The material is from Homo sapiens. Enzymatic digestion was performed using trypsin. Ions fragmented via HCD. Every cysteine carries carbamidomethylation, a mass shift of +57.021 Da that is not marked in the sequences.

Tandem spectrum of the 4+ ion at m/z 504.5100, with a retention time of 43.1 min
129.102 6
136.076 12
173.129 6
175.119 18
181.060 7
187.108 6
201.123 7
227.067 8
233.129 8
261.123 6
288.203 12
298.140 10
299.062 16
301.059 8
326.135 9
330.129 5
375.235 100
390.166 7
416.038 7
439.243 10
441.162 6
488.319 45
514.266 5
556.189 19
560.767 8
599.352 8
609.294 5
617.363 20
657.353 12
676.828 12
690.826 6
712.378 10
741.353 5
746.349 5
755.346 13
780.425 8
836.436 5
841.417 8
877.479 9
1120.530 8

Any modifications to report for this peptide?
The answer is no.

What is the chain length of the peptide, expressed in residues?
Number of residues: 17.

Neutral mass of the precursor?
2014.011 Da. Working: subtract the proton mass 1.00728 from the m/z, then multiply by 4.

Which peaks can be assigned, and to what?
ion	m/z
immonium Y	136.076
int IS-CO	173.129
y1	175.119
int IS	201.123
b2-H2O	227.067
int PY-CO	233.129
int PY	261.123
y2	288.203
b3-H2O	326.135
int DVD	330.129
y3	375.235
int PYE	390.166
y7 2+	439.243
b4-H2O	441.162
y4	488.319
b5-H2O	556.189
b10-H2O 2+	560.767
y5-H2O	599.352
b11-H2O 2+	609.294
y5	617.363
b12-H2O 2+	690.826
b13-H2O 2+	755.346
y6	780.425
y14 2+	836.436
y7	877.479
b10-H2O	1120.530

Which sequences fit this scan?
EDVDDIKVHSPYEISIR
ID confidence: 0.99

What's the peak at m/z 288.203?
m/z 288.203 is assigned as y2, that is, the last 2 residues (IR), charge 1+.